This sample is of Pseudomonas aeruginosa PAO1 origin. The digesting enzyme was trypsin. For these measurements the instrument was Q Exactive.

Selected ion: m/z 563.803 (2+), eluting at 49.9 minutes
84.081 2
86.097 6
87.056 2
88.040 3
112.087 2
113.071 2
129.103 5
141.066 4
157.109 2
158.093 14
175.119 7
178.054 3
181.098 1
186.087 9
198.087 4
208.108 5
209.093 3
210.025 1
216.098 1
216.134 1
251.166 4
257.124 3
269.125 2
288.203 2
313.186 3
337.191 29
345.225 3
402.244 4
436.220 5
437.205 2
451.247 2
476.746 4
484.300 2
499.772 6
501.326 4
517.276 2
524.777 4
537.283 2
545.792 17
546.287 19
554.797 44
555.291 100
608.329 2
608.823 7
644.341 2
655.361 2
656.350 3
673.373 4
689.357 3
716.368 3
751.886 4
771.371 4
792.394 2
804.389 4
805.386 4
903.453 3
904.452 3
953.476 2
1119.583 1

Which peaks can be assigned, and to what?
86.097,Imm-L/I
88.040,Imm-D
112.087,Imm-R-17
157.109,y1-18
158.093,y1-17
175.119,y1
208.108,b2-18
209.093,b2-17
337.191,y6(2+)
345.225,y3
436.220,b4-18
437.205,b4-17
451.247,y8(2+)
476.746,b9(2+)
484.300,y4-17
499.772,y9(2+)
501.326,y4
554.797,p-18(2+)
555.291,p-17(2+)
655.361,y6-18
656.350,y6-17
673.373,y6
771.371,y7-17

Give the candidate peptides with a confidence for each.
QPLDGDRLGR (prob. 99%)

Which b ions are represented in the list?
b9.

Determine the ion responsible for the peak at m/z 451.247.
At m/z 451.247: y8(2+), corresponding to the last 8 residues (LDGDRLGR), charge 2+.

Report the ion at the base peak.
Peak at m/z 555.291, assigned p-17(2+): the whole peptide after loss of ammonia.

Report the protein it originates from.
Probable non-ribosomal peptide synthetase (PA2402, Q9I179), residues 1128 to 1137.